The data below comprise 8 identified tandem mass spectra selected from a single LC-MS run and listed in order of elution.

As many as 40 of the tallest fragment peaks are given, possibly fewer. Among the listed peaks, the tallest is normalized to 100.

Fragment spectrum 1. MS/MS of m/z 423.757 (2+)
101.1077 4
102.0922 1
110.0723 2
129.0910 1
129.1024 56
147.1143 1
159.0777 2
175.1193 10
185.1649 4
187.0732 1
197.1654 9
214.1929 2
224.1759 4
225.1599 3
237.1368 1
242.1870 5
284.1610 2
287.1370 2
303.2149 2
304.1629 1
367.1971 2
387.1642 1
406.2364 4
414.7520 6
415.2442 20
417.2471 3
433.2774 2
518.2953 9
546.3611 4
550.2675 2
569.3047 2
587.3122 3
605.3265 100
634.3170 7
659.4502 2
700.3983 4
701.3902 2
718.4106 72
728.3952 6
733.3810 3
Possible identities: {"KLSTIER": "99%"}
Interpreted peaks:
- 175.12: y1
- 304.16: y2
- 417.25: y3
- 518.30: y4
- 605.33: y5
- 718.41: y6
- 242.19: b2
- 287.14: y2-NH3
- 587.31: y5-H2O
- 700.40: y6-H2O
- 701.39: y6-NH3
- 224.18: b2-H2O
- 225.16: b2-NH3
- 101.11: a1
- 214.19: a2
- 414.75: precursor-H2O++
- 415.24: precursor-NH3++

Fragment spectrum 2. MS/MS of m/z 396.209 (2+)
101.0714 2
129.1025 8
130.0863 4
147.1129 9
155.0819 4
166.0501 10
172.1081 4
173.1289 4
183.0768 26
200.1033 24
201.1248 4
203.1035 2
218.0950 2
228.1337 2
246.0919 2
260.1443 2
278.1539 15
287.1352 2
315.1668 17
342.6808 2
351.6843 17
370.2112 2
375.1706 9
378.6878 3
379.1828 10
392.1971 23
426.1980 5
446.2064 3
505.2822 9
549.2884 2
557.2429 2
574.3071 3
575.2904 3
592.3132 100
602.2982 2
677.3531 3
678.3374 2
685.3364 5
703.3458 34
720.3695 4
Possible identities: {"AQSLNMK": "99%"}
Interpreted peaks:
- 147.11: y1
- 278.15: y2
- 392.20: y3
- 505.28: y4
- 592.31: y5
- 720.37: y6
- 200.10: b2
- 287.14: b3
- 129.10: y1-H2O
- 130.09: y1-NH3
- 260.14: y2-H2O
- 375.17: y3-NH3
- 574.31: y5-H2O
- 575.29: y5-NH3
- 703.35: y6-NH3
- 351.68: y6-H2O++
- 183.08: b2-NH3
- 172.11: a2
- 173.13: internal SL-CO
- 201.12: internal SL
- 218.10: internal NM-CO
- 228.13: internal LN
- 246.09: internal NM
- 315.17: internal SLN
- 446.21: internal SLNM
- 101.07: imm. Q

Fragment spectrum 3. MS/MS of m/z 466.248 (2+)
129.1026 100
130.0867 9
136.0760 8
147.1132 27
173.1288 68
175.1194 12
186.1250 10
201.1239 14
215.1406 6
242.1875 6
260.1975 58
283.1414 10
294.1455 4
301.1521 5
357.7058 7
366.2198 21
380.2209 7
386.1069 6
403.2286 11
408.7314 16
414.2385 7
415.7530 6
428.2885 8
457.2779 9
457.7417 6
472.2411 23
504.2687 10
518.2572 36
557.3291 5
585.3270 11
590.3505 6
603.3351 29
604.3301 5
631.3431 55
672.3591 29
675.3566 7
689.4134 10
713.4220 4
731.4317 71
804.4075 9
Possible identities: {"DGKIDIDR": "99%"}
Interpreted peaks:
- 175.12: y1
- 403.23: y3
- 518.26: y4
- 631.34: y5
- 380.22: y6++
- 408.73: y7++
- 301.15: b3
- 414.24: b4
- 283.14: b3-H2O

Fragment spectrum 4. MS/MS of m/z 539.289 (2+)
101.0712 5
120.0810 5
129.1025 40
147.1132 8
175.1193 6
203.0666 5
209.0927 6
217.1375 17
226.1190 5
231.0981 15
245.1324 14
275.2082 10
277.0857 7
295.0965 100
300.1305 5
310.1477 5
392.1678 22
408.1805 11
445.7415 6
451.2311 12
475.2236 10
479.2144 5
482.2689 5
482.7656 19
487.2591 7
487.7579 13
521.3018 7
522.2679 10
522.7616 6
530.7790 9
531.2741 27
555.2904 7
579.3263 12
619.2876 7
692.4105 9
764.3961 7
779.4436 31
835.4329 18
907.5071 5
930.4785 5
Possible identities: {"NKANENLFK": "90%"}
Interpreted peaks:
- 147.11: y1
- 764.40: y6
- 835.43: y7
- 482.27: y8++
- 129.10: y1-H2O
- 226.12: b2-NH3
- 530.78: precursor-NH3++
- 120.08: imm. F
Probable second peptide in the scan: NGQSLKFER, 2+, precursor 539.79. Ions: y1 175.12, b3 300.13, y3 451.23, y4 579.33, y5 692.41, y6 779.44, y7 907.51

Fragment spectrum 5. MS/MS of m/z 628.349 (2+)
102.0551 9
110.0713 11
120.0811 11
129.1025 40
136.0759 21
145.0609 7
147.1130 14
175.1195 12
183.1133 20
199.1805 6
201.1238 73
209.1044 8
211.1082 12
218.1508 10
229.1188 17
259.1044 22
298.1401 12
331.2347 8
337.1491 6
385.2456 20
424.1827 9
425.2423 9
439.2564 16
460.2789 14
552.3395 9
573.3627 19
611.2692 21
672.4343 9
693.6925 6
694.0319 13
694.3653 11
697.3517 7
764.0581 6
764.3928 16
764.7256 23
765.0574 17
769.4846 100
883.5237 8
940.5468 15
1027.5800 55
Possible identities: {"EVSGNPVLEIAK": "99%"}
Interpreted peaks:
- 147.11: y1
- 218.15: y2
- 331.23: y3
- 460.28: y4
- 573.36: y5
- 672.43: y6
- 769.48: y7
- 385.25: y7++
- 883.52: y8
- 940.55: y9
- 1027.58: y10
- 229.12: b2
- 129.10: y1-H2O
- 211.11: b2-H2O
- 298.14: b3-H2O
- 102.06: a1
- 201.12: a2
- 145.06: internal SG
- 259.10: internal SGN
- 439.26: internal PVLE
- 552.34: internal PVLEI

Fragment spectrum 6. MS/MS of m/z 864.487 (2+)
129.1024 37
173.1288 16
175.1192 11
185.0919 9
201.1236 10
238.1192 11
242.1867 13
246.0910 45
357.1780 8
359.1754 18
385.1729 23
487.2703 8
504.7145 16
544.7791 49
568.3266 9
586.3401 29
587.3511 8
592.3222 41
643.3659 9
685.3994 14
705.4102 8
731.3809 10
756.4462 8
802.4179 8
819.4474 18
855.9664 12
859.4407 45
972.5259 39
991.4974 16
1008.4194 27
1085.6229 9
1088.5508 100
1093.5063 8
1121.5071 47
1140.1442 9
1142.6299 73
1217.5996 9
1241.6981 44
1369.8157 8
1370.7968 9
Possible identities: {"MNIKVGILGATGNVGQR": "99%"}
Interpreted peaks:
- 175.12: y1
- 731.38: y7
- 802.42: y8
- 859.44: y9
- 972.53: y10
- 1142.63: y12
- 1241.70: y13
- 685.40: y14++
- 246.09: b2
- 359.18: b3
- 487.27: b4
- 586.34: b5
- 643.37: b6
- 756.45: b7
- 568.33: b5-H2O
- 855.97: precursor-NH3++
- 242.19: internal IK
Probable second peptide in the scan: TVEM(ox)HHEQLPSAEPGDNIGFNVR, 3+, precursor 865.08. Ions: b2 201.12, y5 592.32, y6 705.41, y7 819.45, y9 991.50, b8 1008.42, y10 1088.55, b9 1121.51, y11 1217.60

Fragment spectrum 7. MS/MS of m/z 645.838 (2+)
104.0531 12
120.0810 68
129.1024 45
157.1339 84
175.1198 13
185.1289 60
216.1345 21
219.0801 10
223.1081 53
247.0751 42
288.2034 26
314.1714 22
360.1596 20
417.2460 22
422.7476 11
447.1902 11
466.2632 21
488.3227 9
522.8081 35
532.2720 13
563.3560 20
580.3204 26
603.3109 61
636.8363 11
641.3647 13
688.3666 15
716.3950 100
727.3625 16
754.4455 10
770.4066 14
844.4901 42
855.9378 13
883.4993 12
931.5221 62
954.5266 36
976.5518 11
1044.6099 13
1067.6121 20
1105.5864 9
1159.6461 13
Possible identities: {"MDLSKLADELR": "90%"}
Interpreted peaks:
- 175.12: y1
- 288.20: y2
- 417.25: y3
- 532.27: y4
- 603.31: y5
- 716.40: y6
- 844.49: y7
- 422.75: y7++
- 931.52: y8
- 466.26: y8++
- 1044.61: y9
- 522.81: y9++
- 580.32: y10++
- 247.08: b2
- 360.16: b3
- 447.19: b4
- 688.37: b6
- 219.08: a2
- 636.84: precursor-H2O++
- 157.13: internal LA-CO
- 185.13: internal LA
- 216.13: internal SK
- 104.05: imm. M

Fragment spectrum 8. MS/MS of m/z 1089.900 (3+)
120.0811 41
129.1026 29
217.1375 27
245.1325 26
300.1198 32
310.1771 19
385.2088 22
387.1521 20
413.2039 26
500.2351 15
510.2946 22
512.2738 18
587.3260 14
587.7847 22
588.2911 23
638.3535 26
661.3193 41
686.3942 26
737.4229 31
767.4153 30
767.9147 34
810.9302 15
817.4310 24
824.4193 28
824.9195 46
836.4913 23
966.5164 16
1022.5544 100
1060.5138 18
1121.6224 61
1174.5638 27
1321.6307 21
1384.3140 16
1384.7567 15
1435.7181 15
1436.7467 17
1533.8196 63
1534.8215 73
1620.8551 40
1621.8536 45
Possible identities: {"MIVKDVMNENFLNVSPSDIVGEVVQSLYK": "99%"}
Interpreted peaks:
- 310.18: y2
- 510.29: y4
- 638.35: y5
- 737.42: y6
- 836.49: y7
- 1022.55: y9
- 1121.62: y10
- 1533.82: y14
- 767.42: y14++
- 1620.86: y15
- 810.93: y15++
- 245.13: b2
- 587.33: b5
- 686.39: b6
- 817.43: b7
- 1060.51: b9
- 1174.56: b10
- 587.78: b10++
- 1321.63: b11
- 661.32: b11++
- 824.42: b14++
- 129.10: y1-H2O
- 217.14: a2
- 300.12: internal PSD
- 385.21: internal DIVG
- 387.15: internal SPSD
- 413.20: internal PSDI
- 512.27: internal PSDIV
- 120.08: imm. F
- 588.29: b10++ isotope
- 767.91: y14++ isotope
- 824.92: b14++ isotope
- 1534.82: y14 isotope
- 1621.85: y15 isotope

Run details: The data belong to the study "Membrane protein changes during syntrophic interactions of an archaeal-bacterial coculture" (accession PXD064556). The study covers Nitratidesulfovibrio vulgaris str. Hildenborough and Methanococcus maripaludis S2. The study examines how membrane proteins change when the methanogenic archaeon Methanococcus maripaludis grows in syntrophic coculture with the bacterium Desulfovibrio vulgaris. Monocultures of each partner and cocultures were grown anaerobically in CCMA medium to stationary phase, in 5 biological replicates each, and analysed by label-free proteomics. Conditions of this sample: treatment: monoculture; material: whole cells; medium: CCMA medium, anaerobic, 37 °C; time: stationary phase. Proteolysis: trypsin. Instrument used: Orbitrap Exploris 480. Fragmentation used: HCD.